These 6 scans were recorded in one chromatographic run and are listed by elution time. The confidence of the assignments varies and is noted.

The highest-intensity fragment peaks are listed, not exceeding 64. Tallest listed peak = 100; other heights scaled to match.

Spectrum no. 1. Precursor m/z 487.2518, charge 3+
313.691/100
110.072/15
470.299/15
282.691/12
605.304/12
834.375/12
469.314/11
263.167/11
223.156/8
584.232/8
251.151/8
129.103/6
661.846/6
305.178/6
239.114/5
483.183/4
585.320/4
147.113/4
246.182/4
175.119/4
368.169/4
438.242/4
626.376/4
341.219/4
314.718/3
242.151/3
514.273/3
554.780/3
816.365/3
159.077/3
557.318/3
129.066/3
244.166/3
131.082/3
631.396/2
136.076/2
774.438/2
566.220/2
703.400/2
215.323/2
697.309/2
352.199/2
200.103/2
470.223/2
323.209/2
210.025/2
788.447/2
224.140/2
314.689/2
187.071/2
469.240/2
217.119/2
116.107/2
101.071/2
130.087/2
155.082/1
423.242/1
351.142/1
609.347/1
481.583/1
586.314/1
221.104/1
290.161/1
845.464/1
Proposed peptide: HLTHTEDPRRPT, probable, 90%
Mods: none; Share of listed intensity explained: 54%; Backbone bonds with an ion: 5 of 11
What each peak is: 313.691 -> y5²⁺; 110.072 -> H immonium; 605.304 -> y10²⁺; 834.375 -> b7; 223.156 -> a2; 251.151 -> b2; 661.846 -> y11²⁺; 305.178 -> y5-NH3²⁺; 239.114 -> internal-TH; 483.183 -> internal-HTED; 626.376 -> y5; 554.780 -> y9²⁺; 816.365 -> b7-H2O; 352.199 -> b3; 217.119 -> y2; 609.347 -> y5-NH3; 221.104 -> internal-TH-H2O

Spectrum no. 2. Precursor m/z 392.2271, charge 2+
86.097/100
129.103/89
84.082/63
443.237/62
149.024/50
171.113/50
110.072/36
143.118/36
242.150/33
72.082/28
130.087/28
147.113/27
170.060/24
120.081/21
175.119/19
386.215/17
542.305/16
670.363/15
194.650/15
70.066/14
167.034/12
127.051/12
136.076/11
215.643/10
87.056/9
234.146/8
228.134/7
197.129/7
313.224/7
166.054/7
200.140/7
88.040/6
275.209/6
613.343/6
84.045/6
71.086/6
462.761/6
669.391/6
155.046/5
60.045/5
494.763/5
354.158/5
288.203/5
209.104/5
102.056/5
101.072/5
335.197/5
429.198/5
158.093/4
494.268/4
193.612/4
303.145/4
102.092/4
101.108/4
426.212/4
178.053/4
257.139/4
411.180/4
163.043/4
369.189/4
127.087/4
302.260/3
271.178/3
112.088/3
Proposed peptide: LGAVGPGGR, secure, 99%
Mods: none; Share of listed intensity explained: 43%; Backbone bonds with an ion: 6 of 8
What each peak is: 86.097 -> L/I immonium; 443.237 -> y5; 171.113 -> b2; 143.118 -> a2; 242.150 -> b3; 72.082 -> V immonium; 175.119 -> y1; 386.215 -> y4; 542.305 -> y6; 670.363 -> y8; 70.066 -> P immonium; 228.134 -> internal-GAV; 613.343 -> y7; 158.093 -> y1-NH3; 193.612 -> y4²⁺; 426.212 -> y5-NH3; 369.189 -> y4-NH3; 112.088 -> R-NH3 immonium

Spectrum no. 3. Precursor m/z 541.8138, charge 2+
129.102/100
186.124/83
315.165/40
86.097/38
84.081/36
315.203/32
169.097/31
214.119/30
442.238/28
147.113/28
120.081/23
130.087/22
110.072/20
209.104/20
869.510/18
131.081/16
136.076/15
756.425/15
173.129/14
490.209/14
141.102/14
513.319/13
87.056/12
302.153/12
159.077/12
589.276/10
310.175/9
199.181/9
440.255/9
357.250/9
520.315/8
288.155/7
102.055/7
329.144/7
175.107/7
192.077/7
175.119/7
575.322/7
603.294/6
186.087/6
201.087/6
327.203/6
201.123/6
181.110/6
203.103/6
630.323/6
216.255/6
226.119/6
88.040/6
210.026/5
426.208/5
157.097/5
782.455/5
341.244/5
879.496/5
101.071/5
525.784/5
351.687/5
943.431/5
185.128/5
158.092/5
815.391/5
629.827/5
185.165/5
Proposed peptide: NVLAEQIPAK, probable, 90%
Mods: none; Share of listed intensity explained: 49%; Backbone bonds with an ion: 4 of 9
What each peak is: 129.102 -> y1-H2O; 186.124 -> a2; 86.097 -> L/I immonium; 84.081 -> K-NH3 immonium; 315.203 -> y3; 214.119 -> b2; 147.113 -> y1; 130.087 -> y1-NH3; 869.510 -> y8; 756.425 -> y7; 87.056 -> a1; 310.175 -> b3-NH3; 102.055 -> E immonium; 329.144 -> internal-AEQ; 327.203 -> b3; 201.123 -> y2-NH3; 101.071 -> Q immonium

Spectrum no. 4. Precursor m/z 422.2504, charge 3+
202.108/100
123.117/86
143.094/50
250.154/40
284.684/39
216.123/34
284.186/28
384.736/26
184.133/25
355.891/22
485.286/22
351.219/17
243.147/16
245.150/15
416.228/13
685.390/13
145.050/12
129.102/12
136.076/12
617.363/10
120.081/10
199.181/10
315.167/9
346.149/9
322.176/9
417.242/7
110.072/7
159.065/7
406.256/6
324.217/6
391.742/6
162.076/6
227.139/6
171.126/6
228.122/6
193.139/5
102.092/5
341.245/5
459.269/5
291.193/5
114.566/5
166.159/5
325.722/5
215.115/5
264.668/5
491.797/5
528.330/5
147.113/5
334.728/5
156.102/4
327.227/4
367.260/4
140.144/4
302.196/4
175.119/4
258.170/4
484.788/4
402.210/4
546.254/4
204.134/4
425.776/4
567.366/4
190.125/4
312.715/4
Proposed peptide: LDHAVLTLVQR, uncertain, 60% or something else, uncertain, 40%
What each peak is: 110.072 -> H immonium; 406.256 -> y7-NH3²⁺; 175.119 -> y1; 258.170 -> y4²⁺

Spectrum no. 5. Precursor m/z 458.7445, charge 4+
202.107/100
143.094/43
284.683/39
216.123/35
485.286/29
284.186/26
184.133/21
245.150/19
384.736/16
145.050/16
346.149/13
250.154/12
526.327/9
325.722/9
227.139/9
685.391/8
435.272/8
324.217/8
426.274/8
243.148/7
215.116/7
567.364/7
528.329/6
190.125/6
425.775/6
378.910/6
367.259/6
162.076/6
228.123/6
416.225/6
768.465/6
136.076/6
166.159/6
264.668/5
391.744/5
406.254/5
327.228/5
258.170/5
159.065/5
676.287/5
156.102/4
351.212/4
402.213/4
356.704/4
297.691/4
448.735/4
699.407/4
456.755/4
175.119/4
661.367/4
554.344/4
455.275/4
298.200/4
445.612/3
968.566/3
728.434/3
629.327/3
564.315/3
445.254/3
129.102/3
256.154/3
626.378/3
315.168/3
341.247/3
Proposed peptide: TDKPFHVAFQPEFLR, probable, 90%
Mods: none; Share of listed intensity explained: 4%; Backbone bonds with an ion: 5 of 14
What each peak is: 435.272 -> y3; 448.735 -> b8²⁺; 175.119 -> y1; 661.367 -> y5; 564.315 -> y4

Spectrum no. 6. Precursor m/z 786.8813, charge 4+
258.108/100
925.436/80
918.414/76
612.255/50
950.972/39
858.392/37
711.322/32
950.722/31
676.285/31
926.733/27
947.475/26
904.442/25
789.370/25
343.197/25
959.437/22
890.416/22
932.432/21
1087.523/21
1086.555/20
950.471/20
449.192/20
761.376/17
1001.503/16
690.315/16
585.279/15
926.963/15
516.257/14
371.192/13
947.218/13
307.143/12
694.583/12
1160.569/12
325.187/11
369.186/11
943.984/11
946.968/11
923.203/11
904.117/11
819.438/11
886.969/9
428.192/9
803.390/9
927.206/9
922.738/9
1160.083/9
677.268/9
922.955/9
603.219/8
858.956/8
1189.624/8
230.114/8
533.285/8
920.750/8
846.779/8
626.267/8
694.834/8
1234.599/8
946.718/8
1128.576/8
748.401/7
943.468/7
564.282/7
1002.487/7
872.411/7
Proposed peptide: ADAIPDGWM(+15.99)GLDNGPEATKEIQAALKEC(+57.02)K, probable, 90%
Mods: oxidation on M9 and carbamidomethylation on C28; Share of listed intensity explained: 29%; Backbone bonds with an ion: 11 of 28
What each peak is: 258.108 -> b3; 925.436 -> y25³⁺; 343.197 -> a4; 1086.555 -> y20²⁺; 1001.503 -> y18²⁺; 371.192 -> b4; 307.143 -> y2; 943.984 -> y17²⁺; 819.438 -> y7; 886.969 -> y16²⁺; 603.219 -> internal-PDGWM(+15.99); 1189.624 -> y10; 230.114 -> a3; 748.401 -> y6; 564.282 -> y4

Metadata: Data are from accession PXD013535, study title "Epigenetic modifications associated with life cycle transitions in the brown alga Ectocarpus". Organism: Ectocarpus siliculosus. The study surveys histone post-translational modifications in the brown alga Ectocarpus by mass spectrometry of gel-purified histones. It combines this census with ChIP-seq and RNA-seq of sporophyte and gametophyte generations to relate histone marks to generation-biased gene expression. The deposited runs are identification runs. Cleaved with trypsin. The instrument was Q Exactive HF-X, and the fragmentation method was HCD.